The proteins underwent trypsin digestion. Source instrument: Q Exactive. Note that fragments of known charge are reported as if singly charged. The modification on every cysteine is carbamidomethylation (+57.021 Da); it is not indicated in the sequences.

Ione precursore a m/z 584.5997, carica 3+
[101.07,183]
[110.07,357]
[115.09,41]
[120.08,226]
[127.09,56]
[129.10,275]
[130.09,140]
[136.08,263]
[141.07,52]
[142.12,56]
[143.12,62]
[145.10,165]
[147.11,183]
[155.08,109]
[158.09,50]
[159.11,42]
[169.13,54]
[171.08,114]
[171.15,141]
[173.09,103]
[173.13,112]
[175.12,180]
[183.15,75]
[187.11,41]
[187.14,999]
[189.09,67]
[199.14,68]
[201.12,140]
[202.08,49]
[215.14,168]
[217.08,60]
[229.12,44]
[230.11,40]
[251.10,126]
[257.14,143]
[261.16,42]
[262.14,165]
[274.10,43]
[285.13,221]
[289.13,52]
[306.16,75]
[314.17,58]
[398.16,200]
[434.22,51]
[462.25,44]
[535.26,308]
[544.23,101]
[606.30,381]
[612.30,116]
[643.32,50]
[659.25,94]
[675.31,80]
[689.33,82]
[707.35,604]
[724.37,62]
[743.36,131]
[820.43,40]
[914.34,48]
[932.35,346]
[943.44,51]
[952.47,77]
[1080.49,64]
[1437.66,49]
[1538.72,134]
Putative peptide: HFMQDTGDITATQMR
Est. probability: 0.99
PTMs: none | Elemental formula: C72H114N22O25S2 | Calculated monoisotopic mass: 1750.7767 Da | Precursor mass error: +0.3 ppm | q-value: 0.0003
Fragment matches:
mz,ion
175.12,y1
306.16,y2
434.22,y3
535.26,y4
606.30,y5
707.35,y6
820.43,y7
285.13,b2
544.23,b4
659.25,b5
932.35,b8
158.09,y1-NH3
289.13,y2-NH3
689.33,y6-H2O
398.16,b3-H2O
914.34,b8-H2O
257.14,a2
145.10,int. TA-CO
155.08,int. TA-H2O
173.09,int. TA
187.14,int. IT-CO
189.09,int. DT-CO
201.12,int. DI-CO
215.14,int. IT
217.08,int. DT
229.12,int. DI
230.11,int. TQ
274.10,int. DTG
101.07,imm(Q)
110.07,imm(H)
120.08,imm(F)